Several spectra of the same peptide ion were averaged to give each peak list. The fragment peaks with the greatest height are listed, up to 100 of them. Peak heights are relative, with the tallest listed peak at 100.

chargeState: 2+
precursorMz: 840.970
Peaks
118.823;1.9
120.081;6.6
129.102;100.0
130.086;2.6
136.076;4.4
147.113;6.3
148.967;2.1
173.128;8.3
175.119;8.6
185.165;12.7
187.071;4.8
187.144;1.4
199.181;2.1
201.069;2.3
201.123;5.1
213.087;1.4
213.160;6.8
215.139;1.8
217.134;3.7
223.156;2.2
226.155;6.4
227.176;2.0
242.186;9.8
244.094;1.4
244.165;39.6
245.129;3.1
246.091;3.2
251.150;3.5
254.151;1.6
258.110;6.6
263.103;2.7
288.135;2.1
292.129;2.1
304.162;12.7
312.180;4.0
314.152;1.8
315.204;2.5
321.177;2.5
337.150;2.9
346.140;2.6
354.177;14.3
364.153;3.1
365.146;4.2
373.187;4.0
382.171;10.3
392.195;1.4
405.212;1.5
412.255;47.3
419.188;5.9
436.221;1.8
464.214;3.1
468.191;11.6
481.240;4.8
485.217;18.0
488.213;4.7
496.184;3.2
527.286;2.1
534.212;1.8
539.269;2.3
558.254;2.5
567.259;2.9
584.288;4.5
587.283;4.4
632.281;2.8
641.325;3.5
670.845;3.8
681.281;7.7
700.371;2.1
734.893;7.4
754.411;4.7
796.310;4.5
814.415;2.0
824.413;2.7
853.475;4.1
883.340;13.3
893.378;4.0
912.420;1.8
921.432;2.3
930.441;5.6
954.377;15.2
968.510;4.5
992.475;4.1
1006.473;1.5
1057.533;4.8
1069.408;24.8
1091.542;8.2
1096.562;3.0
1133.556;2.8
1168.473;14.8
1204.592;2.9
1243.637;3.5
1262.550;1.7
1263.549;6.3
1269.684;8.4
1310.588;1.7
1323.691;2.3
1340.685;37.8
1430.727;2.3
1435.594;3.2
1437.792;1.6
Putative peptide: VLKPFQDVLNDPAPK 0.99
Cleavages seen: 13 of 14
Order not fixed by the main ion series: V1-L2
Fragment annotation: 129.102 y1-H2O, 412.255 y4, 244.165 y2, 1340.685 y12, 185.165 a2, 1269.684 b11, 734.893 y13++, 213.160 b2, 120.081 imm(F), 226.155 y2-H2O, 147.113 y1, 754.411 y7, 488.213 int. PFQD, 968.510 y9, 587.283 int. PFQDV, 853.475 y8, 373.187 int. PFQ, 670.845 y12++, 1243.637 y11, 641.325 y6, 1096.562 y10, 130.086 y1-NH3, 315.204 y3, 700.371 int. PFQDVL, 527.286 y5

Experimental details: The material is from Escherichia coli. Fragmentation was done with HCD.